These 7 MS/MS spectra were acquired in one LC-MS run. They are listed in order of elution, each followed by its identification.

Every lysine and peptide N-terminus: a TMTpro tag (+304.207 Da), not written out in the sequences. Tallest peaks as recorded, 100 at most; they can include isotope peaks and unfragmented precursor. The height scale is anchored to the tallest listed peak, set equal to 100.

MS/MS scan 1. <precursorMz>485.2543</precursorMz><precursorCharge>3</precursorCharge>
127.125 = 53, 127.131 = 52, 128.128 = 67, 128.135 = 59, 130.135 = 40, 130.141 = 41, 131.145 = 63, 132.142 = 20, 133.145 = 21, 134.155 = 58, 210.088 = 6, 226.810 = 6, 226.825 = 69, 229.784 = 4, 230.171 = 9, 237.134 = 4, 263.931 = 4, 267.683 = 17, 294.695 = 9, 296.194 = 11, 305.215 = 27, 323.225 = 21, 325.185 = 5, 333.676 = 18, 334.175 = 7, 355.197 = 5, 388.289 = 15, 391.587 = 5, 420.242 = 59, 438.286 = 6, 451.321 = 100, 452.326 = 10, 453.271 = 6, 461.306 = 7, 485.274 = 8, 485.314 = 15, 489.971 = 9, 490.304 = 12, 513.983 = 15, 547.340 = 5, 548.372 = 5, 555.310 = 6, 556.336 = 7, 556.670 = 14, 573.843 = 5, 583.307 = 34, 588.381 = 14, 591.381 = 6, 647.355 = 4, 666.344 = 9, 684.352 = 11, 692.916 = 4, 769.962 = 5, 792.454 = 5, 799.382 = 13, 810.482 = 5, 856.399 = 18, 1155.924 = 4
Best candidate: DYTDGM[Oxidation]K (0.99)
Precursor mass error: -0.3 ppm
Share of listed intensity explained: 68%
Measured neutral mass: 1452.741 Da
Ion assignments: 451.321 -> y1 | 420.242 -> b1 | 583.307 -> b2 | 684.352 -> b3 | 799.382 -> b4 | 856.399 -> b5 | 591.381 -> y3-CH4SO | 666.344 -> b3-H2O | 555.310 -> a2 | 305.215 -> tag ion | 127.125 -> reporter | 127.131 -> reporter | 128.128 -> reporter | 128.135 -> reporter | 130.135 -> reporter | 130.141 -> reporter | 131.145 -> reporter | 132.142 -> reporter | 133.145 -> reporter | 134.155 -> reporter | 452.326 -> y1 isotope

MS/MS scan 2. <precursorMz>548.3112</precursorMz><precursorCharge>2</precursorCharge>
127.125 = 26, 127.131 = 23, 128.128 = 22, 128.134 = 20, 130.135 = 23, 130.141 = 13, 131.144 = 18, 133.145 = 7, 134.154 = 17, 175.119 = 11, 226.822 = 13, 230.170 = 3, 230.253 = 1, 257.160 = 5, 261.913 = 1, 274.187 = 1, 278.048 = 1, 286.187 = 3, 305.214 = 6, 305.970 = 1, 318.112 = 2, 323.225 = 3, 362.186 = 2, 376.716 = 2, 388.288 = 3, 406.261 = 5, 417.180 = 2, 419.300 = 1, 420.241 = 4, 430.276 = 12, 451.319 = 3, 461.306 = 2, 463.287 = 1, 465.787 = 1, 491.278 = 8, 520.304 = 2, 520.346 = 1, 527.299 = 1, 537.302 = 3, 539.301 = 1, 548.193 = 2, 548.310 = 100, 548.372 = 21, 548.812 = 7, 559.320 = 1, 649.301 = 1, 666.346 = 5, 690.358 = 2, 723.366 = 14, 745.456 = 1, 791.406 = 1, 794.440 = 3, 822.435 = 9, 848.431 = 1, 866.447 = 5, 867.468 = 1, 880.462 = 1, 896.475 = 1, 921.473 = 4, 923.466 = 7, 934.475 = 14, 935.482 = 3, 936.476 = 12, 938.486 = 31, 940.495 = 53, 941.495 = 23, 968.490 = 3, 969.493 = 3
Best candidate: TMEGVVR (0.99)
Precursor mass error: -0.0 ppm
Share of listed intensity explained: 59%
Measured neutral mass: 1094.608 Da
Ion assignments: 175.119 -> y1 | 274.187 -> y2 | 430.276 -> y4 | 559.320 -> y5 | 690.358 -> y6 | 406.261 -> b1 | 537.302 -> b2 | 666.346 -> b3 | 723.366 -> b4 | 822.435 -> b5 | 257.160 -> y2-NH3 | 794.440 -> a5 | 539.301 -> parent-H2O++ | 548.310 -> parent++ | 318.112 -> int. MEG | 417.180 -> int. MEGV | 305.214 -> tag ion | 127.125 -> reporter | 127.131 -> reporter | 128.128 -> reporter | 128.134 -> reporter | 130.135 -> reporter | 130.141 -> reporter | 131.144 -> reporter | 133.145 -> reporter | 134.154 -> reporter | 548.812 -> parent++ isotope

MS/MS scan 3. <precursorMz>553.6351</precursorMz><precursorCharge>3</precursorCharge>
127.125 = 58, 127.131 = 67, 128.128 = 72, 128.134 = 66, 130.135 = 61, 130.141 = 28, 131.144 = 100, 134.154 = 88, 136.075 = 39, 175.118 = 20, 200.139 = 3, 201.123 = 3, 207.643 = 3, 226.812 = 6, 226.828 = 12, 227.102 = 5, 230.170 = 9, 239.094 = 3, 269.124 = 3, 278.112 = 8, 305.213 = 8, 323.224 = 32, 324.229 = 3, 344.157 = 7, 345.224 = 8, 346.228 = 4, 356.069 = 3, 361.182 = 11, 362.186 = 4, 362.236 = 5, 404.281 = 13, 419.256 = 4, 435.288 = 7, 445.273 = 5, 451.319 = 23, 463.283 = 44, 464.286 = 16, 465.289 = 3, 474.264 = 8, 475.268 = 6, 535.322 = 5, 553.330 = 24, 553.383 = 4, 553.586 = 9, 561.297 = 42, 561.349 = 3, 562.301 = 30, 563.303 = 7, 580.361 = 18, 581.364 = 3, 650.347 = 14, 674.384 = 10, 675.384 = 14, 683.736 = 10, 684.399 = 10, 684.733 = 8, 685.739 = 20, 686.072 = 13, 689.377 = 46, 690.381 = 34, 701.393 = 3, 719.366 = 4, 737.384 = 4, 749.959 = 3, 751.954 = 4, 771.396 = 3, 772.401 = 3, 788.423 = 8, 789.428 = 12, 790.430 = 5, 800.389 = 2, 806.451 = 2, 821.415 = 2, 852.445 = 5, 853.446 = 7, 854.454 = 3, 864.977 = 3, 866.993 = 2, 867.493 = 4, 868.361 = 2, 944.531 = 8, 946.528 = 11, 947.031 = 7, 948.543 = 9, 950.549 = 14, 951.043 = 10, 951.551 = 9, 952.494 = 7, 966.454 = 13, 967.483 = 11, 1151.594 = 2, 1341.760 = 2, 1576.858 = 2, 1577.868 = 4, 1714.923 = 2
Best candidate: VMDSNDLEK (0.90)
Precursor mass error: -0.4 ppm
Share of listed intensity explained: 47%
Measured neutral mass: 1657.883 Da
Ion assignments: 451.319 -> y1 | 580.361 -> y2 | 404.281 -> b1 | 535.322 -> b2 | 650.347 -> b3 | 737.384 -> b4 | 966.454 -> b6 | 719.366 -> b4-H2O | 305.213 -> tag ion | 127.125 -> reporter | 127.131 -> reporter | 128.128 -> reporter | 128.134 -> reporter | 130.135 -> reporter | 130.141 -> reporter | 131.144 -> reporter | 134.154 -> reporter | 581.364 -> y2 isotope

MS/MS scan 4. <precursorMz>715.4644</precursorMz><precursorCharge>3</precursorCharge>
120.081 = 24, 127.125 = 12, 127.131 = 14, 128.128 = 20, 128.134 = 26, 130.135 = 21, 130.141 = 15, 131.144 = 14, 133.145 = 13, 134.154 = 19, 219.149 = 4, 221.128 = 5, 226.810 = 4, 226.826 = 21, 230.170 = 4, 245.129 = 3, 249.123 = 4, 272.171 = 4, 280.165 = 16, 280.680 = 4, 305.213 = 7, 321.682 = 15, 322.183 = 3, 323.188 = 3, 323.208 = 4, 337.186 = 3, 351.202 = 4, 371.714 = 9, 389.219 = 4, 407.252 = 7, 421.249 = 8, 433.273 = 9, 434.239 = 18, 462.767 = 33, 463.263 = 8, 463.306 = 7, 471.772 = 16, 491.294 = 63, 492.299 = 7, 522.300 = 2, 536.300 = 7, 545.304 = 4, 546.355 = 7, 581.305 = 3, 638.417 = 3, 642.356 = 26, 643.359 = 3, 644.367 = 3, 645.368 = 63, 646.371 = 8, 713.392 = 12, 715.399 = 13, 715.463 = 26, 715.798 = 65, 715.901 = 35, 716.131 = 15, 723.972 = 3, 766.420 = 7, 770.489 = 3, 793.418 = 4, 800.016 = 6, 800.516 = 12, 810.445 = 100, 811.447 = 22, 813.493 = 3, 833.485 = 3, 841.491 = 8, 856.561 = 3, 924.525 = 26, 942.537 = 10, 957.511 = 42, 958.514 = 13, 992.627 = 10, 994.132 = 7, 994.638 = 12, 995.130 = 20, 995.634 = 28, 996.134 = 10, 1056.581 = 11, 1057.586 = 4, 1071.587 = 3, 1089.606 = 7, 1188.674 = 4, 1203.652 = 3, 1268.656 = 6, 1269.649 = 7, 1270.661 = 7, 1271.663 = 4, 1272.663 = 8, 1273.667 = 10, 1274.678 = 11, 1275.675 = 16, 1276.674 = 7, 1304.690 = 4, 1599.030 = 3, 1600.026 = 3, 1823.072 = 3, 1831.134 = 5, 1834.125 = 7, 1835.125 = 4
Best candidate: QLPLKSVALILAGGR (0.90)
Precursor mass error: +0.6 ppm
Share of listed intensity explained: 24%
Measured neutral mass: 2143.371 Da
Ion assignments: 770.489 -> y8 | 1599.030 -> y13 | 800.016 -> y13++ | 856.561 -> y14++ | 433.273 -> b1 | 546.355 -> b2 | 638.417 -> b6++ | 715.463 -> parent+++ | 305.213 -> tag ion | 127.125 -> reporter | 127.131 -> reporter | 128.128 -> reporter | 128.134 -> reporter | 130.135 -> reporter | 130.141 -> reporter | 131.144 -> reporter | 133.145 -> reporter | 134.154 -> reporter | 715.798 -> parent+++ isotope | 716.131 -> parent+++ 2nd isotope | 1600.026 -> y13 isotope
Likely also present: WPGPVTFVFPAPATTPR, charge 3, m/z 715.73; its peaks: 272.171 -> y2 | 545.304 -> y5 | 642.356 -> y6 | 645.368 -> b3 | 713.392 -> y7 | 810.445 -> y8 | 841.491 -> b5 | 942.537 -> b6 | 957.511 -> y9 | 1056.581 -> y10 | 1089.606 -> b7 | 1188.674 -> b8 | 1203.652 -> y11

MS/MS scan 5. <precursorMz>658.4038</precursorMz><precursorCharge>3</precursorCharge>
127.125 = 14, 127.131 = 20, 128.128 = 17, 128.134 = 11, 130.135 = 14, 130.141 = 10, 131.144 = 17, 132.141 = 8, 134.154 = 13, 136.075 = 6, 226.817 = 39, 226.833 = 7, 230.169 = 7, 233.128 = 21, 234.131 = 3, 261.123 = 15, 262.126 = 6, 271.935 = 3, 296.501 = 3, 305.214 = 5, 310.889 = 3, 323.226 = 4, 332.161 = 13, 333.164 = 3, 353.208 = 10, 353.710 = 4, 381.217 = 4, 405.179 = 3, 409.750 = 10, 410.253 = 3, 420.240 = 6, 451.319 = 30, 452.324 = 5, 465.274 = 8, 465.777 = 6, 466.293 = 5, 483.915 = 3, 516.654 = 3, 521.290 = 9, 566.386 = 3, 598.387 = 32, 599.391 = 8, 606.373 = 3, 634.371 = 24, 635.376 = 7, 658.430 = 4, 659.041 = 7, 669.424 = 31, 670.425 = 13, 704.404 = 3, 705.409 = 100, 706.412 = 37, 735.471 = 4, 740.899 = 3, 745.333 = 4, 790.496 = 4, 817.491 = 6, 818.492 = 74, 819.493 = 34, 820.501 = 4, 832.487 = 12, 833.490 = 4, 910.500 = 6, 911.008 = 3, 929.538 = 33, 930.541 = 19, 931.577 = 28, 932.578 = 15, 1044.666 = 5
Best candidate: DTLAILLPYAFK (0.99)
Precursor mass error: +0.1 ppm
Share of listed intensity explained: 83%
Measured neutral mass: 1972.190 Da
Ion assignments: 451.319 -> y1 | 598.387 -> y2 | 669.424 -> y3 | 832.487 -> y4 | 929.538 -> y5 | 465.274 -> y5++ | 420.240 -> b1 | 521.290 -> b2 | 634.371 -> b3 | 705.409 -> b4 | 818.492 -> b5 | 931.577 -> b6 | 1044.666 -> b7 | 606.373 -> a3 | 790.496 -> a5 | 233.128 -> int. PY-CO | 261.123 -> int. PY | 332.161 -> int. PYA | 136.075 -> immonium Y | 305.214 -> tag ion | 127.125 -> reporter | 127.131 -> reporter | 128.128 -> reporter | 128.134 -> reporter | 130.135 -> reporter | 130.141 -> reporter | 131.144 -> reporter | 132.141 -> reporter | 134.154 -> reporter | 234.131 -> int. PY-CO isotope | 262.126 -> int. PY isotope | 333.164 -> int. PYA isotope | 452.324 -> y1 isotope | 465.777 -> y5++ isotope | 599.391 -> y2 isotope | 635.376 -> b3 isotope | 670.425 -> y3 isotope | 706.412 -> b4 isotope | 819.493 -> b5 isotope | 820.501 -> b5 2nd isotope | 833.490 -> y4 isotope | 930.541 -> y5 isotope | 932.578 -> b6 isotope

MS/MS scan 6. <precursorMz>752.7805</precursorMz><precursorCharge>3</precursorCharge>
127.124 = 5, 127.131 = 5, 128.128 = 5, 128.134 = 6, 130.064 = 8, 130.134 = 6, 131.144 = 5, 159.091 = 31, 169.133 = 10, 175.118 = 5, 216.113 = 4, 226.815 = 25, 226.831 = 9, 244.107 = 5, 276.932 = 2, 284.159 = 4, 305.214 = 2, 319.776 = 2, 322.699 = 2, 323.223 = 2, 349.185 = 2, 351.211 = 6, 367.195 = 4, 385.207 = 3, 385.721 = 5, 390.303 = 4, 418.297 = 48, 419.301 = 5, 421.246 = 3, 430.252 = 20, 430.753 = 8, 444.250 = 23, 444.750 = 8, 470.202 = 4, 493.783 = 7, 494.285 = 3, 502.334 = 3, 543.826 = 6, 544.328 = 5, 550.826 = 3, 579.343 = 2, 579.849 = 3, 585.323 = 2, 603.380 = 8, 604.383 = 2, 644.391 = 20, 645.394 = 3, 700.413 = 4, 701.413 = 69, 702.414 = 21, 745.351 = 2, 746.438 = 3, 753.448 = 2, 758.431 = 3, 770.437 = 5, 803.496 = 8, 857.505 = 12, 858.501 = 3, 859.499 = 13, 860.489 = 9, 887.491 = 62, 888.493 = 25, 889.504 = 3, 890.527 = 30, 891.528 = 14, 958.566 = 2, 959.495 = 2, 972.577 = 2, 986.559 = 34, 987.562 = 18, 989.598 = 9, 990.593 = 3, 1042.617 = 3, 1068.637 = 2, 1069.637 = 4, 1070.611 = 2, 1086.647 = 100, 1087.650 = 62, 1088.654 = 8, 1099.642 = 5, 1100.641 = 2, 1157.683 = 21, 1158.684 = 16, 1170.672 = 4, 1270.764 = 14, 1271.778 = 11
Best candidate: LPEGWVIAPVSTVTTLIR (0.99)
Precursor mass error: -0.8 ppm
Share of listed intensity explained: 79%
Measured neutral mass: 2255.320 Da
Ion assignments: 175.118 -> y1 | 502.334 -> y4 | 603.380 -> y5 | 803.496 -> y7 | 890.527 -> y8 | 989.598 -> y9 | 1086.647 -> y10 | 543.826 -> y10++ | 1157.683 -> y11 | 579.343 -> y11++ | 1270.764 -> y12 | 418.297 -> b1 | 644.391 -> b3 | 701.413 -> b4 | 887.491 -> b5 | 986.559 -> b6 | 1099.642 -> b7 | 1170.672 -> b8 | 972.577 -> y9-NH3 | 1068.637 -> y10-H2O | 390.303 -> a1 | 859.499 -> a5 | 958.566 -> a6 | 216.113 -> int. GW-CO | 244.107 -> int. GW | 284.159 -> int. PVS | 385.207 -> int. PVST | 470.202 -> int. PEGW | 585.323 -> int. PVSTVT | 159.091 -> immonium W | 305.214 -> tag ion | 127.124 -> reporter | 127.131 -> reporter | 128.128 -> reporter | 128.134 -> reporter | 130.134 -> reporter | 131.144 -> reporter | 419.301 -> b1 isotope | 544.328 -> y10++ isotope | 579.849 -> y11++ isotope | 604.383 -> y5 isotope | 645.394 -> b3 isotope | 702.414 -> b4 isotope | 888.493 -> b5 isotope | 889.504 -> b5 2nd isotope | 891.528 -> y8 isotope | 987.562 -> b6 isotope | 990.593 -> y9 isotope | 1087.650 -> y10 isotope | 1088.654 -> y10 2nd isotope | 1100.641 -> b7 isotope | 1158.684 -> y11 isotope | 1271.778 -> y12 isotope

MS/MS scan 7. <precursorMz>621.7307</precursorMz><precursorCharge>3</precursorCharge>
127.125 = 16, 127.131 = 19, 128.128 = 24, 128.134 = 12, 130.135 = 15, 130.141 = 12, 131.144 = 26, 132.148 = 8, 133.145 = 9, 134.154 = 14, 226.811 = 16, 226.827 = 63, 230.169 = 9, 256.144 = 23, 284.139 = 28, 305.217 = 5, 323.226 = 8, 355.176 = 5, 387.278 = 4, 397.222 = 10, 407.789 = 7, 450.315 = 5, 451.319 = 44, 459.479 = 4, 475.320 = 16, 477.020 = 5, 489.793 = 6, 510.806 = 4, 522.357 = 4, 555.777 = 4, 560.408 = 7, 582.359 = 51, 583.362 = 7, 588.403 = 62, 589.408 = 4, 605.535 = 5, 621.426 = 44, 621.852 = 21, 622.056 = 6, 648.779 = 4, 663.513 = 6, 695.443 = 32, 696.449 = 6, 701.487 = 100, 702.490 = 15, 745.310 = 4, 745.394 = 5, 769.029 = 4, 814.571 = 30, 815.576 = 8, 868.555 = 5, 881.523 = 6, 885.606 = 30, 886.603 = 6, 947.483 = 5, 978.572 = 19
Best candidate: GLLIIAPWLMK (0.99)
Precursor mass error: -0.5 ppm
Share of listed intensity explained: 74%
Measured neutral mass: 1862.170 Da
Ion assignments: 451.319 -> y1 | 582.359 -> y2 | 695.443 -> y3 | 881.523 -> y4 | 978.572 -> y5 | 489.793 -> y5++ | 475.320 -> b2 | 588.403 -> b3 | 701.487 -> b4 | 814.571 -> b5 | 885.606 -> b6 | 560.408 -> a3 | 256.144 -> int. PW-CO | 284.139 -> int. PW | 355.176 -> int. APW | 397.222 -> int. PWL | 305.217 -> tag ion | 127.125 -> reporter | 127.131 -> reporter | 128.128 -> reporter | 128.134 -> reporter | 130.135 -> reporter | 130.141 -> reporter | 131.144 -> reporter | 132.148 -> reporter | 133.145 -> reporter | 134.154 -> reporter | 583.362 -> y2 isotope | 589.408 -> b3 isotope | 696.449 -> y3 isotope | 702.490 -> b4 isotope | 815.576 -> b5 isotope | 886.603 -> b6 isotope

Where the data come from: Proteins were proteolysed with trypsin. The mass spectrometer was Orbitrap Fusion Lumos.